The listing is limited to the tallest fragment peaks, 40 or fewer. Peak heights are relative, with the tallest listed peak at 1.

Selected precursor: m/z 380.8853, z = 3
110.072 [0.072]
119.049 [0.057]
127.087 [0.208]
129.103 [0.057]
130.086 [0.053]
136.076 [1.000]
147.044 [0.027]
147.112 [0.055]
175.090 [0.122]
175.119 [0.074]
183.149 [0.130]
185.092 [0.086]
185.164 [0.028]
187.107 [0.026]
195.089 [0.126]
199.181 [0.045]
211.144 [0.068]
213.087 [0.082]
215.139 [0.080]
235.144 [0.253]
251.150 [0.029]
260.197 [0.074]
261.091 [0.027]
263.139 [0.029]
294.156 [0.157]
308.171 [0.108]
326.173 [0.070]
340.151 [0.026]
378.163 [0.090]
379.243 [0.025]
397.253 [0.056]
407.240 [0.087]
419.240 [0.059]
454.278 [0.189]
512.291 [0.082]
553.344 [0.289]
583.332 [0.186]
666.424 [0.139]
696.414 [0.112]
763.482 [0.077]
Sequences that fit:
* YVDPLVGHLK, almost certain, 99%
Modified residues: none
Bonds covered: 8 of 9
Observed mass: 1139.634 Da
Order not shown by the fragments: Y1-V2
Explained peaks:
110.072 [0.072] immonium H
119.049 [0.057] ?
127.087 [0.208] ?
129.103 [0.057] y1-H2O
130.086 [0.053] y1-NH3
136.076 [1.000] immonium Y
147.044 [0.027] ?
147.112 [0.055] y1
175.090 [0.122] ?
175.119 [0.074] ?
183.149 [0.130] internal PL-CO
185.092 [0.086] internal DP-CO
185.164 [0.028] ?
187.107 [0.026] ?
195.089 [0.126] internal GH
199.181 [0.045] ?
211.144 [0.068] internal PL
213.087 [0.082] internal DP
215.139 [0.080] ?
235.144 [0.253] a2
251.150 [0.029] internal HL
260.197 [0.074] y2
261.091 [0.027] ?
263.139 [0.029] b2
294.156 [0.157] internal VGH
308.171 [0.108] internal GHL
326.173 [0.070] internal DPL
340.151 [0.026] ?
378.163 [0.090] b3
379.243 [0.025] y3-H2O
397.253 [0.056] y3
407.240 [0.087] internal LVGH
419.240 [0.059] ?
454.278 [0.189] y4
512.291 [0.082] ?
553.344 [0.289] y5
583.332 [0.186] ?
666.424 [0.139] y6
696.414 [0.112] ?
763.482 [0.077] y7

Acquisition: Cleavage enzyme: trypsin. The instrument was Q Exactive.